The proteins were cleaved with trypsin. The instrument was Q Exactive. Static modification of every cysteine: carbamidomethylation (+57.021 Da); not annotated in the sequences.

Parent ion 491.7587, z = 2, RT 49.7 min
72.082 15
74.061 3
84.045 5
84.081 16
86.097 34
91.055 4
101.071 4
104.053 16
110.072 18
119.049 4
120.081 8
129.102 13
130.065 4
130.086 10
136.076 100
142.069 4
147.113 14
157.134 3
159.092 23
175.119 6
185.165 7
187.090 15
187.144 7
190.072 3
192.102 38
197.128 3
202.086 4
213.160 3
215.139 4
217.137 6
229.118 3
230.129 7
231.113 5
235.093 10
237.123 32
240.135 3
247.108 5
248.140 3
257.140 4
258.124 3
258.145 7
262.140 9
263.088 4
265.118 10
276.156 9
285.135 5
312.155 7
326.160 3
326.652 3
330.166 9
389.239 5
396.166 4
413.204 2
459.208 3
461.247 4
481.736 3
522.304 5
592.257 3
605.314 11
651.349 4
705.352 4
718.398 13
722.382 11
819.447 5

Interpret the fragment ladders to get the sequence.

In neutral form, the 2+ precursor at m/z 491.7587 has a mass of 981.503 Da.

y ions, from the C-terminus, starting at water plus a proton (19.018):
y1 147.113: +128.095 = K
y2 276.156: +129.043 = E
y3 389.239: +113.083 = L/I
y5 605.314: +216.075 = possibly D + T, or E + S (order not shown)
y6 718.398: +113.084 = L/I
y7 819.447: +101.049 = T
From the end of the y ladder to the whole peptide (MH+): 163.06 = Y

These singly charged ions give only part of the sequence: YTL<gap 216.075>LEK. Mass does not tell L from I, so L stands for either.

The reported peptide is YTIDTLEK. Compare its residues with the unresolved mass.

216.075 = DT (calculated 216.075)
Its calculated mass is 981.502 Da, and the precursor gives 981.503.

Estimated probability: 0.99
Matched peaks: y1 at 147.11 | y2 at 276.16 | y3 at 389.24 | y5 at 605.31 | y6 at 718.40 | y7 at 819.45 | b2 at 265.12 | y1-H2O at 129.10 | y1-NH3 at 130.09 | y2-H2O at 258.15 | b2-H2O at 247.11 | a2 at 237.12 | internal TI-CO at 187.14 | internal TI-H2O at 197.13 | internal TI at 215.14 | internal ID at 229.12 | internal TID-H2O at 312.16 | internal TID at 330.17 | internal DTLE at 459.21 | immonium T at 74.06 | immonium E-H2O at 84.05 | immonium K-NH3 at 84.08 | immonium L/I at 86.10 | immonium Y at 136.08